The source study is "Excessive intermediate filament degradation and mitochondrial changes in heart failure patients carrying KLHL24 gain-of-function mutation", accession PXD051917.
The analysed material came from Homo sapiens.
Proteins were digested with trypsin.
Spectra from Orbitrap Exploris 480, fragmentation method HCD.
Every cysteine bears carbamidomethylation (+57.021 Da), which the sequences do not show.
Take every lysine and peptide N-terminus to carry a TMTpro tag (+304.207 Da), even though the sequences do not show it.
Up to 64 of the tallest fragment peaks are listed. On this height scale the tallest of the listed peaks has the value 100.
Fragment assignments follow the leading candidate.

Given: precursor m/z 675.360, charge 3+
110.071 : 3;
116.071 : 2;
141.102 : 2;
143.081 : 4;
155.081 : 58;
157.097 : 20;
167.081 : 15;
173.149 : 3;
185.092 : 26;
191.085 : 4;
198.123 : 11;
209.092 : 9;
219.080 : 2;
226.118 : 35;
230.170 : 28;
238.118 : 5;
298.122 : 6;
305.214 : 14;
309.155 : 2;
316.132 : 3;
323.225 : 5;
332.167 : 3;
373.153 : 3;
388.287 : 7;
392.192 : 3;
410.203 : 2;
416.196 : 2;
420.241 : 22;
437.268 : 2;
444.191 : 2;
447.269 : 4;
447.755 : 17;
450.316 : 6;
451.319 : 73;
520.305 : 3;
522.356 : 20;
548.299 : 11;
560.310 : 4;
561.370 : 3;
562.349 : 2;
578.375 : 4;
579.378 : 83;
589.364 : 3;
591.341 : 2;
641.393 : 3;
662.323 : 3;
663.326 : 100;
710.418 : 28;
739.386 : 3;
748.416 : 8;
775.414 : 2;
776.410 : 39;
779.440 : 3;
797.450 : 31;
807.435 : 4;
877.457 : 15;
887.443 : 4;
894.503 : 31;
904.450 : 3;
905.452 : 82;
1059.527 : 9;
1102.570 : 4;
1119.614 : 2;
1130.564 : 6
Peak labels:
451.319,y1
522.356,y2
579.378,y3
710.418,y4
797.450,y5
894.503,y6
447.755,y6^2
1119.614,y9
560.310,y9^2
420.241,b1
548.299,b2
663.326,b3
776.410,b4
905.452,b5
1059.527,b7
1130.564,b8
561.370,y3-H2O
562.349,y3-NH3
779.440,y5-H2O
887.443,b5-H2O
520.305,a2
748.416,a4
877.457,a5
1102.570,a8
155.081,int(PG)
157.097,int(PS-CO)
167.081,int(PS-H2O)
185.092,int(PS)
191.085,int(SM-CO)
219.080,int(SM)
226.118,int(PGA)
298.122,int(PSM-H2O)
316.132,int(PSM)
373.153,int(PSMG)
410.203,int(PGAPS)
444.191,int(PSMGA)
305.214,cleaved tag
Suggested sequence: DQDLEPGAPSMGAK
Probability correct: 99%
Modified residues: only the fixed ones | Molecular formula: C74[13C]14H144N18[15N]4O29S | Intensity explained: 86% | Backbone bonds with an ion: 12 of 13 | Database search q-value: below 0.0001 | Residues whose order the peaks leave open: P6-G7